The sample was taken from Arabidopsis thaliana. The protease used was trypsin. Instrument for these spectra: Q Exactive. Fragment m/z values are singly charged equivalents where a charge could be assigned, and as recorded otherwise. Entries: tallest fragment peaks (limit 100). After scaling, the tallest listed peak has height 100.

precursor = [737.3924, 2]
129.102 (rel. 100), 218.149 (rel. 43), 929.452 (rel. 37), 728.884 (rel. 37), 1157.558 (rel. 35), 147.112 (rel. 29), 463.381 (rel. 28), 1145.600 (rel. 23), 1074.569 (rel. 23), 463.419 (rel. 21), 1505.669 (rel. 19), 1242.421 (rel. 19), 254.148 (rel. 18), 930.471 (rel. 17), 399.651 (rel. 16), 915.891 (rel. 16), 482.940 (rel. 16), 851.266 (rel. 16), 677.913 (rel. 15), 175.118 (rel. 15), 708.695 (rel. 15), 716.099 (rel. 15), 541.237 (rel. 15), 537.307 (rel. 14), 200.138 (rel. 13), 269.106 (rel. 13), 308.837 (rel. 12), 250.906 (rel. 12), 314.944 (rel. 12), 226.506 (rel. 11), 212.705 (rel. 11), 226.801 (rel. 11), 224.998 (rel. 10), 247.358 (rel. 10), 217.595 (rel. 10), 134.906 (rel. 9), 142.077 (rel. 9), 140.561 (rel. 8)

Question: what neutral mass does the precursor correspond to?
With 1.00728 as the proton mass, (m/z − 1.00728) × 2 = 1472.770 Da.

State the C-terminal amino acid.
Residue: lysine (K).

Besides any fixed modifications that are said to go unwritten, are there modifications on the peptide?
No, none.

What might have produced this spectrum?
- KAEAETEAVVEVAK (high, 99%)

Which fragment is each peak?
y1-H2O at 129.102, y1 at 147.112, b2 at 200.138, y2 at 218.149, b9 at 929.452, y10 at 1074.569, y11 at 1145.600, b11 at 1157.558

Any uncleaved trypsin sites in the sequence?
Total missed: 1 (after K1).